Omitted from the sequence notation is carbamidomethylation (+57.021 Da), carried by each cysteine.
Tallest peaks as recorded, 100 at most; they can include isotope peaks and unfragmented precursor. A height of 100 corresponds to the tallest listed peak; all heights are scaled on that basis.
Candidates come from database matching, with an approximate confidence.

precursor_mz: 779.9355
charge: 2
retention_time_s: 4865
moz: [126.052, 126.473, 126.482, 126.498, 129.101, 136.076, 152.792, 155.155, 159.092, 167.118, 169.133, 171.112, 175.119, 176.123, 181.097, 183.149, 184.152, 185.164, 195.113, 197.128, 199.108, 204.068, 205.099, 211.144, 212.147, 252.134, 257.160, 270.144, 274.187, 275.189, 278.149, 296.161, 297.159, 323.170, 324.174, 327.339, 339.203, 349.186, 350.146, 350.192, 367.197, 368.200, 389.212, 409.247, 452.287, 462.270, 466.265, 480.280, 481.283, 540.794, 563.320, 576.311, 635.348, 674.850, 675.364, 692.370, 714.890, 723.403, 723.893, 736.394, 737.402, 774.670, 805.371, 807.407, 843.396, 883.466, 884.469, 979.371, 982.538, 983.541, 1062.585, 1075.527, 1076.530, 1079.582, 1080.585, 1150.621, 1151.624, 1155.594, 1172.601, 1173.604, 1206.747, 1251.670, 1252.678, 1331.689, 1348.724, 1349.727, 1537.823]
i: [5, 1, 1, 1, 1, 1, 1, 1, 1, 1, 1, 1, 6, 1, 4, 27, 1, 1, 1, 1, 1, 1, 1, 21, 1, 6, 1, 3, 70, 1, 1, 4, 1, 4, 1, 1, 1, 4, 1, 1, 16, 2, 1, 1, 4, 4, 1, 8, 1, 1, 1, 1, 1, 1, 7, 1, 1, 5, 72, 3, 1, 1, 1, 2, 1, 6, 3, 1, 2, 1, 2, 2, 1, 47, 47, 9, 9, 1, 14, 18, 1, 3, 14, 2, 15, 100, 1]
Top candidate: IPPTAPVFTFVDVR (confidence 99%)
Modifications: none | Molecular formula: C75H115N17O19 | Calculated mass: 1557.8555 Da | Precursor mass error: +0.6 ppm | Share of listed intensity explained: 56% | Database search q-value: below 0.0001 | Taxon: Sordaria macrospora | Neutral mass: 1557.856 Da | Residues whose order the peaks leave open: I1-P2, F10-V11
Assigned peaks:
y1 175.119
y2 274.187
y3 389.212
y5 635.348
y6 736.394
y7 883.466
y8 982.538
y9 1079.582
y10 1150.621
y11 1251.670
y12 1348.724
b2 211.144
b4 409.247
b5 480.280
y2-NH3 257.160
y12-NH3 1331.689
b5-H2O 462.270
a2 183.149
a5 452.287
int. PP-CO 167.118
int. PV-CO 169.133
int. PT-CO 171.112
int. PT-H2O 181.097
int. PP 195.113
int. PV 197.128
int. PT 199.108
int. PTA-H2O 252.134
int. PTA 270.144
int. PPT-H2O 278.149
int. PPT 296.161
int. PPTA 367.197
int. PTAPV 466.265
int. PPTAPV 563.320
y1 iso1 176.123
a2 iso1 184.152
b2 iso1 212.147
y2 iso1 275.189
int. PPTA iso1 368.200
b5 iso1 481.283
y6 iso1 737.402
y7 iso1 884.469
y8 iso1 983.541
y9 iso1 1080.585
y10 iso1 1151.624

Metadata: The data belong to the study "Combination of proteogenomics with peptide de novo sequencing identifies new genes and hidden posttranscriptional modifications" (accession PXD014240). The sample derives from Sordaria macrospora. Sample details: strain: R19027 (wild type); genotype: wild type; genome: PRJNA391581; material: mycelium; time: 7 days; medium: BMM liquid medium; method: trypsin digestion, pH 8. Proteolysis: trypsin.